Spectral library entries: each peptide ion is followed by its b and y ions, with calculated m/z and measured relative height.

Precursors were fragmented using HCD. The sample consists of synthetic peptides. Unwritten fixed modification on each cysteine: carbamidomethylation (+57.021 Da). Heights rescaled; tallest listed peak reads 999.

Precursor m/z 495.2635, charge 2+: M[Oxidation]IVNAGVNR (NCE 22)
261.127 (628) (b2)
289.162 (86) (y2)
360.195 (514) (b3)
388.230 (29) (y3)
445.252 (285) (y4)
474.238 (57) (b4)
516.289 (200) (y5)
545.275 (114) (b5)
630.332 (714) (y6)
729.400 (999) (y7)
842.484 (57) (y8)

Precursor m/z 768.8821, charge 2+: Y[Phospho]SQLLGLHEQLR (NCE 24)
175.119 (120) (y1)
288.203 (50) (y2)
331.069 (40) (b2)
416.262 (70) (y3)
459.128 (260) (b3)
539.822 (90) (y9^2)
545.304 (130) (y4)
561.255 (20) (b9^2)
572.212 (390) (b4)
603.851 (120) (y10^2)
647.367 (100) (y11^2)
682.363 (340) (y5)
685.296 (230) (b5)
742.317 (70) (b6)
795.447 (120) (y6)
852.469 (999) (y7)
855.401 (110) (b7)
965.553 (380) (y8)
992.460 (110) (b8)
1078.637 (130) (y9)
1121.503 (70) (b9)
1249.561 (40) (b10)
1362.645 (100) (b11)

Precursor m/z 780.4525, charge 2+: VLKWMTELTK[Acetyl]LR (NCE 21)
175.119 (190) (y1)
288.203 (70) (y2)
341.255 (140) (b3)
458.309 (80) (y3)
527.334 (340) (b4)
559.356 (140) (y4)
658.375 (160) (b5)
672.440 (50) (y5)
674.376 (999) (y10^2)
730.918 (150) (y11^2)
801.483 (50) (y6)
888.465 (60) (b7)
902.531 (350) (y7)
1001.549 (60) (b8)
1033.571 (470) (y8)
1102.597 (50) (b9)
1219.650 (759) (y9)

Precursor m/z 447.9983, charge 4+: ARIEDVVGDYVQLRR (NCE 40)
175.119 (260) (y1)
228.146 (70) (b2)
286.685 (30) (y4^2)
331.220 (10) (y2)
336.219 (70) (y5^2)
341.230 (30) (b3)
417.751 (589) (y6^2)
444.304 (20) (y3)
470.272 (110) (b4)
475.264 (60) (y7^2)
503.775 (539) (y8^2)
553.309 (170) (y9^2)
572.363 (30) (y4)
585.299 (999) (b5)
671.431 (10) (y5)
684.367 (190) (b6)

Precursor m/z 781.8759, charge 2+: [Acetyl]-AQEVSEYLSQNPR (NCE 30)
175.119 (60) (y1)
242.114 (400) (b2)
272.172 (300) (y2)
371.156 (999) (b3)
386.215 (260) (y3)
470.225 (539) (b4)
514.273 (130) (y4)
557.257 (70) (b5)
601.305 (549) (y5)
686.299 (50) (b6)
714.389 (290) (y6)
849.362 (60) (b7)
877.453 (320) (y7)
1006.495 (170) (y8)
1093.527 (779) (y9)
1192.596 (180) (y10)
1321.638 (70) (y11)

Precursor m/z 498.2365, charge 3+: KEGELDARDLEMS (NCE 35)
106.050 (679) (y1)
237.090 (160) (y2)
258.145 (50) (b2)
315.166 (10) (b3)
444.209 (40) (b4)
450.233 (20) (b8^2)
507.746 (280) (b9^2)
557.293 (70) (b5)
564.288 (270) (b10^2)
628.810 (999) (b11^2)
672.320 (120) (b6)
694.330 (70) (b12^2)
1014.485 (10) (b9)
1256.612 (50) (b11)

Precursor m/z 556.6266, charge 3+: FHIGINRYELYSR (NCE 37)
175.119 (110) (y1)
262.151 (20) (y2)
285.135 (589) (b2)
398.219 (70) (b3)
425.214 (40) (y3)
493.756 (10) (y7^2)
538.298 (100) (y4)
550.778 (30) (y8^2)
607.320 (30) (y9^2)
635.831 (809) (y10^2)
667.341 (60) (y5)
692.373 (999) (y11^2)
760.902 (60) (y12^2)
830.404 (110) (y6)

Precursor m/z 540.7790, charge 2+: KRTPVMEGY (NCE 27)
182.081 (939) (y1)
239.103 (889) (y2)
285.203 (80) (b2)
291.690 (50) (b5^2)
357.210 (180) (b6^2)
368.145 (210) (y3)
386.251 (70) (b3)
421.731 (999) (b7^2)
450.242 (799) (b8^2)
483.304 (20) (b4)
499.186 (190) (y4)
582.372 (699) (b5)
598.254 (10) (y5)
695.307 (70) (y6)
713.413 (929) (b6)
796.355 (60) (y7)
842.455 (829) (b7)
899.477 (390) (b8)
952.456 (80) (y8)

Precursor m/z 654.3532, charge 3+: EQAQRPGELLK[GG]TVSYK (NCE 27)
147.113 (120) (y1)
258.108 (140) (b2)
310.176 (70) (y2)
397.208 (220) (y3)
420.235 (110) (y6^2)
476.777 (190) (y7^2)
496.277 (120) (y4)
505.257 (30) (b9^2)
533.319 (50) (y8^2)
597.324 (380) (y5)
613.305 (30) (b5)
674.877 (100) (y11^2)
752.928 (240) (y12^2)
816.957 (240) (y13^2)
839.462 (390) (y6)
852.476 (999) (y14^2)
896.422 (40) (b8)
907.973 (40) (b15^2)
916.505 (40) (y15^2)
952.546 (200) (y7)
1009.506 (50) (b9)
1065.630 (70) (y8)
1122.590 (70) (b10)